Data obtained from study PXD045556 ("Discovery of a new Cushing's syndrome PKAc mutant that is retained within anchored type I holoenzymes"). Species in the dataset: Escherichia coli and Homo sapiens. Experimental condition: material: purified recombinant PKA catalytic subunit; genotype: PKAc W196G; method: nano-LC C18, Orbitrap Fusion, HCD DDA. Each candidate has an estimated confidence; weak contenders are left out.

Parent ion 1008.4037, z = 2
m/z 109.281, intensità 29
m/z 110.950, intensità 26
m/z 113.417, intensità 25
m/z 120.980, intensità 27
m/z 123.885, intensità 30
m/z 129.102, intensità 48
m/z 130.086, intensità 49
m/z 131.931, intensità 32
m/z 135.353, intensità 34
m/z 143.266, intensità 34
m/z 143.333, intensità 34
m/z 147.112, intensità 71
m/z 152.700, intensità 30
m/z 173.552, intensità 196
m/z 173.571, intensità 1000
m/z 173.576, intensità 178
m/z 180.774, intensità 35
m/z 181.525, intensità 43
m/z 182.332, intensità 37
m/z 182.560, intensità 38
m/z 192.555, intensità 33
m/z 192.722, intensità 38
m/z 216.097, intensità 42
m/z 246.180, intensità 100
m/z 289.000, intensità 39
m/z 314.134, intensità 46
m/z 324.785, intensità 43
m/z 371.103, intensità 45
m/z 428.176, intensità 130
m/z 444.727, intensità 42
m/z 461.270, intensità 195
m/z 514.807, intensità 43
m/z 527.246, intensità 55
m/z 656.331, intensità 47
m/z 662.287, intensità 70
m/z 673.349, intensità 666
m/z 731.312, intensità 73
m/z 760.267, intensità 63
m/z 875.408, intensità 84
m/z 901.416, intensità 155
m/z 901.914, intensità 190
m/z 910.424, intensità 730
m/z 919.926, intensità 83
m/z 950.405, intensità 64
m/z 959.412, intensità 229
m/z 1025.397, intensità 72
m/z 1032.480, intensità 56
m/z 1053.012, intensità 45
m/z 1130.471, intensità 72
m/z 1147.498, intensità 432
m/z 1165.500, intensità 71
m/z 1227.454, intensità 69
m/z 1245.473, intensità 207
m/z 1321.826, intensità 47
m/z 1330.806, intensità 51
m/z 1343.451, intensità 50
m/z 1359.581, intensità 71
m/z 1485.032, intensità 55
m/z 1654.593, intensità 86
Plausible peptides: {"DAS(ph)RYSS(ph)TISDPDTNVK": "speculative, 30%", "DASRYS(ph)S(ph)TISDPDTNVK": "speculative, 25%", "DAS(ph)RYSST(ph)ISDPDTNVK": "speculative, 15%", "DASRYS(ph)ST(ph)ISDPDTNVK": "speculative, 15%"}
Same sequence; the site is what is uncertain.
Interpreted peaks for the leading candidate:
673.349 → y6
959.412 → precursor-H3PO4^2
1245.473 → b11-H3PO4
461.270 → y4
428.176 → int PDTN
246.180 → y2
875.408 → y8
147.112 → y1
662.287 → b6-H3PO4
760.267 → b6
527.246 → int PDTNV
1343.451 → b11
130.086 → y1-NH3
129.102 → y1-H2O
314.134 → int PDT